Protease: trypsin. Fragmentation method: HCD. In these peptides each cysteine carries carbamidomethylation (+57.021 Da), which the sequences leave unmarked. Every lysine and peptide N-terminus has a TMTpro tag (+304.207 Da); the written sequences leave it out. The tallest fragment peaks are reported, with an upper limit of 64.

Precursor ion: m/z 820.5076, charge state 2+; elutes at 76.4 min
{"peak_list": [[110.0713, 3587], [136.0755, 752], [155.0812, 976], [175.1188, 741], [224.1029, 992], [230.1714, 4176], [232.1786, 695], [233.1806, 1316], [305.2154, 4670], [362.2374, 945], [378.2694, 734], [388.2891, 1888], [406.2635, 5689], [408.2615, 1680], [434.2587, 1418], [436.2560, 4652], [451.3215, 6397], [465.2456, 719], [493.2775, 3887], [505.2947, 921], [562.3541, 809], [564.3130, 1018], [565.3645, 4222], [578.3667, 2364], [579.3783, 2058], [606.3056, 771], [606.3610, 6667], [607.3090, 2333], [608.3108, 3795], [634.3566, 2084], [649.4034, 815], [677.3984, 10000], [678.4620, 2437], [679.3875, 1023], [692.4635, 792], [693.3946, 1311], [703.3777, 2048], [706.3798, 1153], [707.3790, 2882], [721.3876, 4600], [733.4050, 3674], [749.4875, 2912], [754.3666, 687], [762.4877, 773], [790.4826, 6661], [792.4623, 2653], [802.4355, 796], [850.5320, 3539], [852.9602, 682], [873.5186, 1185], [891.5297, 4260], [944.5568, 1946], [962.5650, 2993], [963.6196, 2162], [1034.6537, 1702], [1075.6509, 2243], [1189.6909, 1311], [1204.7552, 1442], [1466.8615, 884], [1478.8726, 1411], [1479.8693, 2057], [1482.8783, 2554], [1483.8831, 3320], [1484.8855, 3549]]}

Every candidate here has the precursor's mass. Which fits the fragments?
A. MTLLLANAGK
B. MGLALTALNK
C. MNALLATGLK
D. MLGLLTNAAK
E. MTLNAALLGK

Best fit: B
The counts of b and y ions that match are 5 for A, 16 for B, 4 for C, 6 for D and 4 for E.

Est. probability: 0.99
Annotated peaks:
* 677.40 = b4
* 606.36 = b3
* 790.48 = b5
* 451.32 = y1
* 305.22 = whole tag
* 436.26 = b1
* 891.53 = b6
* 565.36 = y2
* 493.28 = b2
* 850.53 = y5
* 962.57 = b7
* 749.49 = y4
* 578.37 = a3
* 1075.65 = b8
* 963.62 = y6
* 944.56 = b7-H2O
* 1034.65 = y7
* 408.26 = a1
* 1204.76 = y9
* 1189.69 = b9
* 873.52 = b6-H2O
* 649.40 = a4
* 762.49 = a5